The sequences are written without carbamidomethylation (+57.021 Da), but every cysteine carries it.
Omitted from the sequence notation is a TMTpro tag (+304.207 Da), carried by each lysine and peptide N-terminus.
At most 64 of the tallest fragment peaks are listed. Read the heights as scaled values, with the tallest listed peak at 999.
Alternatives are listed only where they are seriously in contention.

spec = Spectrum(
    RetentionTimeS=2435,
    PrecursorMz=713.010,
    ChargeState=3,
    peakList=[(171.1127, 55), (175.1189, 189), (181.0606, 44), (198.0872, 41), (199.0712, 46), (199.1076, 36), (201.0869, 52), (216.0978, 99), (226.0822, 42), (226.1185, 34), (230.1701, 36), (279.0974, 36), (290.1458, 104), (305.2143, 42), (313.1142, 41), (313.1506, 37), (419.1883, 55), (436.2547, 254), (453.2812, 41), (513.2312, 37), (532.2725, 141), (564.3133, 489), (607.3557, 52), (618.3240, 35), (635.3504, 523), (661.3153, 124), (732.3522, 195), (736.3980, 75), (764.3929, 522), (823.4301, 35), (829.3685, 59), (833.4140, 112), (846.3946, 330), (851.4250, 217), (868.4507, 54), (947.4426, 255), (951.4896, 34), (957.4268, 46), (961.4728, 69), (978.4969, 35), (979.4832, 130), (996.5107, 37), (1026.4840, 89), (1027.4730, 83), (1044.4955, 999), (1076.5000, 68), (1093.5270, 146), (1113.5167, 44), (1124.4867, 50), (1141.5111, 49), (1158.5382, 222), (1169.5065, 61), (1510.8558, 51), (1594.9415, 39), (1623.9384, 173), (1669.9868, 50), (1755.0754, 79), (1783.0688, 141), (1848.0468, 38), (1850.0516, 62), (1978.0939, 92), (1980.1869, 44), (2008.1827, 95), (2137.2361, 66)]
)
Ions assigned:
- y(1), 175.1189
- y(2), 290.1458
- y(3), 419.1883
- y(4), 532.2725
- y(5), 661.3153
- y(6), 732.3522
- y(7), 846.3946
- y(8), 947.4426
- y(9), 1044.4955
- y(10), 1158.5382
- b(1), 436.2547
- b(2), 564.3133
- b(3), 635.3504
- b(4), 764.3929
- b(5), 851.4250
- b(6), 979.4832
- b(7), 1093.5270
- y(7)-17, 829.3685
- y(9)-18, 1026.4840
- y(9)-17, 1027.4730
- y(10)-17, 1141.5111
- b(3)-17, 618.3240
- b(5)-18, 833.4140
- b(6)-18, 961.4728
- b(7)-17, 1076.5000
- a(3), 607.3557
- a(4), 736.3980
- a(5), 823.4301
- a(6), 951.4896
- int. PT-28, 171.1127
- int. SQ-18, 198.0872
- int. PT, 199.1076
- int. AE, 201.0869
- int. SQ, 216.0978
- int. NPT, 313.1506
- int. PTNAE, 513.2312
- intact tag, 305.2143
Plausible peptides: {"MQAESQNPTNAELEDR": "99%"}
PTMs: only the fixed ones; Matched intensity: 79%; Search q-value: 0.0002; From protein: Tankyrase 1 binding protein 1 (Tnks1bp1, D3ZF26); Location: 1051-1066; Taxon: Rattus norvegicus

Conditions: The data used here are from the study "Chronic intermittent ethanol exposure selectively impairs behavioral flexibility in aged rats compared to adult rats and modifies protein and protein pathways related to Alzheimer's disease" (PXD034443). Sample origin: Rattus norvegicus. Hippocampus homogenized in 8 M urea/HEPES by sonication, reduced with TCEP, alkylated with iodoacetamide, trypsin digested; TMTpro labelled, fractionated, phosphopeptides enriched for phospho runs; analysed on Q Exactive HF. The proteins underwent trypsin digestion. Measurements were performed with Q Exactive HF as the instrument.